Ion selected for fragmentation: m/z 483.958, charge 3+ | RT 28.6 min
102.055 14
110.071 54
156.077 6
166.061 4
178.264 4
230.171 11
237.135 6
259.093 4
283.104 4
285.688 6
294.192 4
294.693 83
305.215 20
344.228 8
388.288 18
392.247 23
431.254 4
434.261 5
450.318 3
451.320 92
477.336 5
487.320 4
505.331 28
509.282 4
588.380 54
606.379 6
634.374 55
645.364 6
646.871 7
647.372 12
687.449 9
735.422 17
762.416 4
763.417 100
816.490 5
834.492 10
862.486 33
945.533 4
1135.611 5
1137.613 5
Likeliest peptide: [TMTpro]-SIEEVHK[TMTpro]
Match confidence: very strong, 99%
Chemical formula: C52[13C]14H110N12[15N]4O19; Calculated monoisotopic mass: 1448.8484 Da; Protein match: Thymidylate kinase (Dtymk, P97930); Protein's organism: Mus musculus; Order taken from the database: none
Assignments:
102.055 14 Imm-E
110.071 54 Imm-H
156.077 6 ?
166.061 4 ?
178.264 4 ?
230.171 11 ?
237.135 6 VH internal
259.093 4 EE internal
283.104 4 ?
285.688 6 ?
294.192 4 ?
294.693 83 y2++
305.215 20 cleaved tag
344.228 8 y3++
388.288 18 ?
392.247 23 b1+
431.254 4 ?
434.261 5 ?
450.318 3 ?
451.320 92 y1+
477.336 5 a2+
487.320 4 b2-H2O+
505.331 28 b2+
509.282 4 ?
588.380 54 y2+
606.379 6 a3+
634.374 55 b3+
645.364 6 ?
646.871 7 ?
647.372 12 ?
687.449 9 y3+
735.422 17 a4+
762.416 4 ?
763.417 100 b4+
816.490 5 y4+
834.492 10 a5+
862.486 33 b5+
945.533 4 y5+
1135.611 5 ?
1137.613 5 ?

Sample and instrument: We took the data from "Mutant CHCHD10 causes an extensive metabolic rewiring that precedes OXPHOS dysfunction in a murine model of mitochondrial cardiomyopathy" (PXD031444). Taxon: Mus musculus. The proteins had been digested by trypsin. MS instrument: Orbitrap Fusion Lumos | fragmentation: HCD.